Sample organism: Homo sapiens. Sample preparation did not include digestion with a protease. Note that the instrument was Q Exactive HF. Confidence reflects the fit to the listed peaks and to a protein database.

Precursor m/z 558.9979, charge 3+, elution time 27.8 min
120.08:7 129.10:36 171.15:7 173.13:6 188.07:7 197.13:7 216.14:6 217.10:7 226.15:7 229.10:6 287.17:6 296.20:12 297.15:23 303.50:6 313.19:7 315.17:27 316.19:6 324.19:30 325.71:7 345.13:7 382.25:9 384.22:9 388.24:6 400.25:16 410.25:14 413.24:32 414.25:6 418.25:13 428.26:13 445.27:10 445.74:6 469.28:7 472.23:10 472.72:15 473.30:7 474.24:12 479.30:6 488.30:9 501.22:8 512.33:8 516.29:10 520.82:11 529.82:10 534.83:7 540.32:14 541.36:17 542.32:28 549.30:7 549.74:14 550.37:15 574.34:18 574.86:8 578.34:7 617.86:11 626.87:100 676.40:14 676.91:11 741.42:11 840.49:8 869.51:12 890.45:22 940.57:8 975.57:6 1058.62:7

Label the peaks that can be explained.
197.13 (a(2)) | 287.17 (int SKA) | 296.20 (a(3)) | 313.19 (int PSK) | 316.19 (y(3)) | 324.19 (b(3)) | 384.22 (int PSKA) | 413.24 (y(4)) | 512.33 (int PSKAK) | 534.83 (y(10)++) | 578.34 (y(11)++) | 617.86 (y(12)-H2O++) | 626.87 (y(12)++) | 676.40 (y(13)++) | 741.42 (y(7)) | 869.51 (y(8))

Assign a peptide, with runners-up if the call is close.
1. [Gln->pyro-Glu]-QLVVPSKAKAEKPPLS, 0.99

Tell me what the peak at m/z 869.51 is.
The peak at m/z 869.51 comes from y(8), that is, the last 8 residues (KAEKPPLS), charge 1+.

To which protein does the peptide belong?
TSC22 domain family protein 4 (TSC22D4, Q9Y3Q8), residues 172 to 187.